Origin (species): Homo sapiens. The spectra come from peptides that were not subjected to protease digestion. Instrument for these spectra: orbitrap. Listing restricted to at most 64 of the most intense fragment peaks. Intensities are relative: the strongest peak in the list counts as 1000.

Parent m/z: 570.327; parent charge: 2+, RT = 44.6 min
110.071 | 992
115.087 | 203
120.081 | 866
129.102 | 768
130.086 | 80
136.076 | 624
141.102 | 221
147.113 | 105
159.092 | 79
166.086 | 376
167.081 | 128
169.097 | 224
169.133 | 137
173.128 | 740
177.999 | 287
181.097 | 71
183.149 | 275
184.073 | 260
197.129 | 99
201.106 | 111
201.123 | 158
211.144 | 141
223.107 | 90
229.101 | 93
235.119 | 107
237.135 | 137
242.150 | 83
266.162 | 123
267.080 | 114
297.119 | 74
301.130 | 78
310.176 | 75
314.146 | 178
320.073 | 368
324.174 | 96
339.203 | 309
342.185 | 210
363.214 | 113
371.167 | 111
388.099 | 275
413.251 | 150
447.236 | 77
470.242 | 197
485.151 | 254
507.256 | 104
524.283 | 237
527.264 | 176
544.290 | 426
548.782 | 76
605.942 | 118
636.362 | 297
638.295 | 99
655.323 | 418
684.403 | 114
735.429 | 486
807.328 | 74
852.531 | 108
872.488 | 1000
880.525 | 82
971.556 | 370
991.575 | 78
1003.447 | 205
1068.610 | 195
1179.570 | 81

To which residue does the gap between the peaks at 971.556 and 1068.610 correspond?
Here the gap is 97.054, a match for proline (P) with its residue mass of 97.053.

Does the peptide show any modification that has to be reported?
No, none.

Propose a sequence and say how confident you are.
APVHVKRWF
Match probability: 99%

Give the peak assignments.
| m/z | ion |
|---|---|
| 872.488 | y6 |
| 110.071 | immonium H |
| 120.081 | immonium F |
| 735.429 | y5 |
| 166.086 | y1 |
| 971.556 | y7 |
| 636.362 | y4 |
| 169.097 | b2 |
| 141.102 | a2 |
| 1068.610 | y8 |
| 159.092 | immonium W |

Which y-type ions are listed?
y1, y4, y5, y6, y7 and y8.

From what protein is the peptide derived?
Bifunctional glutamate/proline--tRNA ligase (EPRS1, P07814), residues 143 to 151.

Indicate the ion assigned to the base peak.
The ion y6 gives the peak at m/z 872.488; it corresponds to the last 6 residues (HVKRWF), charge 1+.